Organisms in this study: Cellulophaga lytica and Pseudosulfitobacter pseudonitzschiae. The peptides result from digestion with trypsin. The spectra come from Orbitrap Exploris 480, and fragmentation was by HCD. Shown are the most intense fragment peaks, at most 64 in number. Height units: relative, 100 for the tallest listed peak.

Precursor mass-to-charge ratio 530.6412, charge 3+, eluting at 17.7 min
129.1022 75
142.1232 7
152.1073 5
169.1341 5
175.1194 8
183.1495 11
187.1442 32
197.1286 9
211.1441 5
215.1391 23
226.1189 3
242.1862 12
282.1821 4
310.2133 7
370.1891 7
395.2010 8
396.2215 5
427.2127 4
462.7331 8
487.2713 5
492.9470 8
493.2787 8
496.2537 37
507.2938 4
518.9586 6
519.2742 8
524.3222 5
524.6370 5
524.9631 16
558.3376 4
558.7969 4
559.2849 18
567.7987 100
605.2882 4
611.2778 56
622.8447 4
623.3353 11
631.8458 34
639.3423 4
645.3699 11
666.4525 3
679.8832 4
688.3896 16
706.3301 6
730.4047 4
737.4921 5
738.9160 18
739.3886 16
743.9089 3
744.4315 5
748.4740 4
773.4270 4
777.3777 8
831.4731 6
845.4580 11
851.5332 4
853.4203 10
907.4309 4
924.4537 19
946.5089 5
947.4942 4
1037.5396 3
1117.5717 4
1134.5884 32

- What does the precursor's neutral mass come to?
  1588.902 Da, calculated as (m/z − 1.00728) × 3.

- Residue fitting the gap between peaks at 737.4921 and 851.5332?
  Between the peaks lies a gap of 114.0411, matching asparagine (N), for which the residue mass is 114.0429.

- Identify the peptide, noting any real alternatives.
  {"LTLKPIANKDTYGR": "almost certain"}

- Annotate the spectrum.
  175.1194 = y1 | 183.1495 = int(PI-CO) | 187.1442 = a2 | 197.1286 = b2-H2O | 211.1441 = int(PI) | 215.1391 = b2 | 242.1862 = int(LK) | 282.1821 = int(PIA) | 310.2133 = b3-H2O | 370.1891 = y6++ | 395.2010 = y3 | 396.2215 = int(PIAN) | 427.2127 = y7++ | 462.7331 = y8++ | 492.9470 = y13+++ | 493.2787 = y13+++ isotope | 496.2537 = y4 | 519.2742 = y9++ | 524.3222 = int(PIANK) | 524.6370 = precursor-H2O+++ | 524.9631 = precursor-NH3+++ | 558.7969 = y10-H2O++ | 559.2849 = y10-NH3++ | 567.7987 = y10++ | 611.2778 = y5 | 622.8447 = y11-H2O++ | 623.3353 = y11-NH3++ | 631.8458 = y11++ | 639.3423 = int(PIANKD) | 666.4525 = b6 | 679.8832 = b12++ | 688.3896 = y12++ | 730.4047 = y13-NH3++ | 737.4921 = b7 | 738.9160 = y13++ | 851.5332 = b8 | 853.4203 = y7 | 907.4309 = y8-NH3 | 924.4537 = y8 | 1037.5396 = y9 | 1117.5717 = y10-NH3 | 1134.5884 = y10